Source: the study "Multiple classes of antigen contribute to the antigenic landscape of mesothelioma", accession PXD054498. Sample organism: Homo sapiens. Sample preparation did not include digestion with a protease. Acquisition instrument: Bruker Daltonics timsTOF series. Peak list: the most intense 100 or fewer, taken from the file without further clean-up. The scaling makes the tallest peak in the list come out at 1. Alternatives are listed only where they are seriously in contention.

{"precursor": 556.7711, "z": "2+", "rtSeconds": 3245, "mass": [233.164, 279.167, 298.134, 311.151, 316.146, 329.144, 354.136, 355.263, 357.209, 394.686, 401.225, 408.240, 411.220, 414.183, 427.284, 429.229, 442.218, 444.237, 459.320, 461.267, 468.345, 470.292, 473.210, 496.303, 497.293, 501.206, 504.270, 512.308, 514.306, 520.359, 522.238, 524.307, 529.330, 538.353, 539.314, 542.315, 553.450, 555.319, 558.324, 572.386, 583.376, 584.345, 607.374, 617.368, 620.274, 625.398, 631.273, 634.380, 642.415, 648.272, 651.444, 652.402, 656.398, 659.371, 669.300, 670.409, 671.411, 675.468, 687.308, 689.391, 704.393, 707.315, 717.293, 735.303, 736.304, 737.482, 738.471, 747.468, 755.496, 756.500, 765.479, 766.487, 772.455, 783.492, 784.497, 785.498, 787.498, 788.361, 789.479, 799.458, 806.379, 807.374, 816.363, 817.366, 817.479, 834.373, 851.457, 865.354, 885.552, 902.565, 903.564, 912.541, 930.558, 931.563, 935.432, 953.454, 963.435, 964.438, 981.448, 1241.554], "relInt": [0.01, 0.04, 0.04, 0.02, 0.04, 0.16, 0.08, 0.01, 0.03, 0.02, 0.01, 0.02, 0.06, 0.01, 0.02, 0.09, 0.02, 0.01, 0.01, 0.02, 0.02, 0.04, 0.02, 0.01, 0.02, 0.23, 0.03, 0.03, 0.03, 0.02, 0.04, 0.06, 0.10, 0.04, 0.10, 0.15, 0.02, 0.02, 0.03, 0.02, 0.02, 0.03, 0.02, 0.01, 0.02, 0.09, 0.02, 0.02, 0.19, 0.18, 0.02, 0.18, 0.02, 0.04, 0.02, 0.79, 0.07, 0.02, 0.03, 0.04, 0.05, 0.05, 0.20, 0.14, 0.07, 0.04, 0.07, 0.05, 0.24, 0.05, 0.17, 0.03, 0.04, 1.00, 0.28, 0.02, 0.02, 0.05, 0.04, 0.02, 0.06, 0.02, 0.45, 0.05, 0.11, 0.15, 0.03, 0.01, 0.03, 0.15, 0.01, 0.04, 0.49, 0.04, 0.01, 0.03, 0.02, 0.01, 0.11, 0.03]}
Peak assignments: 279.17: y2+, 354.14: b3+, 501.21: b4+, 648.27: b5+, 735.30: b6+, 834.37: b7+, 981.45: b8+, 717.29: b6-H2O+, 816.36: b7-H2O+, 963.44: b8-H2O+, 473.21: a4+, 620.27: a5+, 707.32: a6+, 806.38: a7+, 953.45: a8+, 736.30: b6+ 13C, 807.37: a7+ 13C, 817.37: b7-H2O+ 13C, 964.44: b8-H2O+ 13C
Interpretation: SEHFFSVFL
ID confidence: secure, 99%
Alternative assignments: -
Modified residues: none
Molecular formula: C55H73N11O14
Precursor mass error: -5.6 ppm
Intensity explained: 24%
Bonds covered: 6 of 8
Protein's organism: Homo sapiens